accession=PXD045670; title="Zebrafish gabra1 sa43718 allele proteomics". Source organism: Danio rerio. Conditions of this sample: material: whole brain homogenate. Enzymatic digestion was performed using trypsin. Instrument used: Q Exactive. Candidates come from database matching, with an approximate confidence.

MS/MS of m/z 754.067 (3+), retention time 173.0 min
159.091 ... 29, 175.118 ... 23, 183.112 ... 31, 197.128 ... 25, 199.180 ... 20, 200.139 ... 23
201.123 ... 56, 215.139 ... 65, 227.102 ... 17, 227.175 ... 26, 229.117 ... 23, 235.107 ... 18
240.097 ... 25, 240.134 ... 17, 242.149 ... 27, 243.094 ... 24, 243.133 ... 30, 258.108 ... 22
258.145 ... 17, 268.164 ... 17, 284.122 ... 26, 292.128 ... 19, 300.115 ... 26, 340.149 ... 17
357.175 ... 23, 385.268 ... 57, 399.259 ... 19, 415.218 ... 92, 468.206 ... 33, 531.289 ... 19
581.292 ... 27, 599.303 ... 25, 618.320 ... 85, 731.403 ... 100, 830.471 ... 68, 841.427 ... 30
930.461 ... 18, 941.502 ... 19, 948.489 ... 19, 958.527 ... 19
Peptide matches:
- EVEQLIELANYQVLSQQQK, 0.90
Mods: none | Monoisotopic mass: 2259.1747 Da | Source protein: Sodium/calcium exchanger 1b isoform X1 (slc8a1b, A0AC58HNW2) | Residues: 346-364 | Species: Danio rerio | Residues the ladder does not order: E1-V2, E3-L5, I6-E7, L8-Y11, Q16-K19
Peak identities:
159.091 ... 29 unknown, 175.118 ... 23 unknown, 183.112 ... 31 unknown, 197.128 ... 25 unknown, 199.180 ... 20 int(LI-CO), 200.139 ... 23 unknown
201.123 ... 56 a2, 215.139 ... 65 int(IE-CO), 227.102 ... 17 unknown, 227.175 ... 26 int(LI), 229.117 ... 23 b2, 235.107 ... 18 unknown
240.097 ... 25 int(EQ-H2O), 240.134 ... 17 unknown, 242.149 ... 27 int(QL), 243.094 ... 24 unknown, 243.133 ... 30 int(IE), 258.108 ... 22 int(EQ)
258.145 ... 17 y2-NH3, 268.164 ... 17 unknown, 284.122 ... 26 unknown, 292.128 ... 19 int(YQ), 300.115 ... 26 unknown, 340.149 ... 17 b3-H2O
357.175 ... 23 int(VEQ), 385.268 ... 57 unknown, 399.259 ... 19 unknown, 415.218 ... 92 unknown, 468.206 ... 33 b4-H2O, 531.289 ... 19 y4
581.292 ... 27 b5-H2O, 599.303 ... 25 b5, 618.320 ... 85 y5, 731.403 ... 100 y6, 830.471 ... 68 y7, 841.427 ... 30 b7
930.461 ... 18 unknown, 941.502 ... 19 y8-NH3, 948.489 ... 19 unknown, 958.527 ... 19 y8